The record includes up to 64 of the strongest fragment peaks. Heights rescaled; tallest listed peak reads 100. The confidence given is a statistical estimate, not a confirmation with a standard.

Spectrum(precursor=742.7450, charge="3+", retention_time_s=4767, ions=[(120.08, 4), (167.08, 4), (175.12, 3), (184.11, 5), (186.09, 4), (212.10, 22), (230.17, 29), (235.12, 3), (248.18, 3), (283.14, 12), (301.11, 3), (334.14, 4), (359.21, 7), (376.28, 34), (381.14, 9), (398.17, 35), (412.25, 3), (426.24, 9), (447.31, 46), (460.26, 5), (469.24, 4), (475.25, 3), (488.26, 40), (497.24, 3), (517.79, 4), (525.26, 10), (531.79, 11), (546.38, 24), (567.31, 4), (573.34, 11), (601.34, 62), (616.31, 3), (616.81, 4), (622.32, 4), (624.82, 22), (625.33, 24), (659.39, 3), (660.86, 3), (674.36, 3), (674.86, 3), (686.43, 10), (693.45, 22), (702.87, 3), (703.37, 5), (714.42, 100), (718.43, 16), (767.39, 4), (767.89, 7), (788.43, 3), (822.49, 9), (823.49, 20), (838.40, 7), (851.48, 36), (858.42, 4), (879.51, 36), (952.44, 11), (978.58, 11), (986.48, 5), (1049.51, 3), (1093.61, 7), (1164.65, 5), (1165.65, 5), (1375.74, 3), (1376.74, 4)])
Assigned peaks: y1 +K(tmt) 376.28, y2 +A 447.31, y3 +V 546.38, y4 +F 693.45, y5 +E 822.49, y6 +G 879.51, y7 +V 978.58, y8 +D 1093.61, y9 +A 1164.65, y11 +PN 1375.74, b1 +(tmt)-E 359.21, b2 +E 488.26, b3 +I 601.34, b4 +L 714.42, b5 +H 851.48, b5^2+ 426.24, b7^2+ +PN 531.79, b8^2+ +A 567.31, b9^2+ +D 624.82, b10^2+ +V 674.36, b11^2+ +G 702.87, b12^2+ +E 767.39, b9-NH3^2+ 616.31, a2 460.26, a3 573.34, a4 686.43, a5 823.49, internal PN-CO 184.11, internal NA 186.09, internal PN 212.10, internal HP 235.12, internal PNA 283.14, internal NAD 301.11, internal GEF 334.14, internal PNAD 398.17, internal PNADV 497.24, F immonium 120.08, whole tag 230.17, b9-NH3^2+ isotope 616.81, b9^2+ isotope 625.33, b10^2+ isotope 674.86, b11^2+ isotope 703.37, b12^2+ isotope 767.89, y9 isotope 1165.65, y11 isotope 1376.74
Shortlist:
  (tmt)-EEILHPNADVGEFVAK(tmt) (near certain, 99%)
Theoretical neutral mass: 2225.2098 Da | Mass error: +1.5 ppm | Intensity explained: 88% | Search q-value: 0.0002 | From protein: Nocturnin (cu, A8JQX3) | Taxon: Drosophila melanogaster | Order taken from the database: P6-N7

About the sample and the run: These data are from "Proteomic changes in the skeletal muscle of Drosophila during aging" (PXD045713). The sample was sourced from Drosophila melanogaster. The protease here was trypsin. Instrument used: Orbitrap Fusion. Fragmentation used: HCD.